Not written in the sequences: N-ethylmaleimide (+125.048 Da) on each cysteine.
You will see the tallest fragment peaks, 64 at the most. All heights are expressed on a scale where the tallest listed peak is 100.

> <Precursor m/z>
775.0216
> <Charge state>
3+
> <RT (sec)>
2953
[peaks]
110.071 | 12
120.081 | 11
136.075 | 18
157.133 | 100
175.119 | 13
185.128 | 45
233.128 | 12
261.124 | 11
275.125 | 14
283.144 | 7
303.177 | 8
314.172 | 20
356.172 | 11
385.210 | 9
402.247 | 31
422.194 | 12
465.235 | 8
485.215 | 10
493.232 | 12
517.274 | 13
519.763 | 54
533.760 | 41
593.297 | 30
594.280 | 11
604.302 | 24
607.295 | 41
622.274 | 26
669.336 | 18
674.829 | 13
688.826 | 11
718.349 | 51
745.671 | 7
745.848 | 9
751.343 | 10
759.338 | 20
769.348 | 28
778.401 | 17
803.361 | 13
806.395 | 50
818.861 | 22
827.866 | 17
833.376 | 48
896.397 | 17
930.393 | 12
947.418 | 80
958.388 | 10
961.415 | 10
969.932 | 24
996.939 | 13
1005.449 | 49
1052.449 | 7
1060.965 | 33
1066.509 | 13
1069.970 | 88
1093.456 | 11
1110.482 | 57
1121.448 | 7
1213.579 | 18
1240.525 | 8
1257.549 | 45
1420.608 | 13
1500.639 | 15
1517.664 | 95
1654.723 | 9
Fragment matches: 175.119 y1, 303.177 y2, 402.247 y3, 517.274 y4, 604.302 y5, 718.349 y6, 833.376 y7, 947.418 y8, 1110.482 y9, 1257.549 y10, 1420.608 y11, 1517.664 y12, 759.338 y12++, 1654.723 y13, 827.866 y13++, 896.397 y14++, 969.932 y15++, 1005.449 y16++, 1069.970 y17++, 751.343 y18+++, 185.128 b2, 314.172 b3, 385.210 b4, 669.336 b6, 806.395 b7, 1066.509 b9, 533.760 b9++, 1213.579 b10, 607.295 b10++, 688.826 b11++, 745.848 b12++, 803.361 b13++, 961.415 b16++, 930.393 y8-NH3, 1093.456 y9-NH3, 1240.525 y10-NH3, 1500.639 y12-NH3, 818.861 y13-H2O++, 996.939 y16-NH3++, 1060.965 y17-H2O++, 157.133 a2, 778.401 a7, 769.348 precursor-NH3+++, 233.128 internal-PY-CO, 261.124 internal-PY, 275.125 internal-HH, 356.172 internal-AFH, 422.194 internal-FHH, 485.215 internal-EAFH, 493.232 internal-AFHH, 110.071 imm. H, 120.081 imm. F, 136.075 imm. Y
Likeliest peptide: ALEAFHHPYFYNDNSDVQR
How sure: 99%
Could also be: none in contention
PTMs: none
Elemental formula: C105H143N29O32
Monoisotopic mass: 2322.0454 Da
Precursor error: -1.0 ppm
Observed mass: 2322.043 Da
Order taken from the database: none

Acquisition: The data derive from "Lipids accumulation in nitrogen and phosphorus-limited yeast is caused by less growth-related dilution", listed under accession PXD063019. The study's record names Yarrowia lipolytica and Rhodotorula toruloides. Digestion protease: trypsin. Fragmentation type: HCD.